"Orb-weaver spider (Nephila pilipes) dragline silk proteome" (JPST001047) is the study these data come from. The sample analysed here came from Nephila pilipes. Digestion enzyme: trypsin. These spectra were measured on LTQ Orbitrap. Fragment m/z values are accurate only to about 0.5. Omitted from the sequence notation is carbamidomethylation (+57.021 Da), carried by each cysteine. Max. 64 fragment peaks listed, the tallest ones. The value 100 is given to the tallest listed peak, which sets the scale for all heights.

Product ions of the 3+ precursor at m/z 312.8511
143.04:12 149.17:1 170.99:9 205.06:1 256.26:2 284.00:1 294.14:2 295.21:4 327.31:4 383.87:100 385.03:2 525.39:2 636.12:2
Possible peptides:
#1 GIIQVNHR	leaning, 80%
Observed mass: 935.531 Da
Peaks accounted for:
y5(2+)	327.31
y6(2+)	383.87
b2	170.99
y2-17	295.21
y5-17	636.12
a2	143.04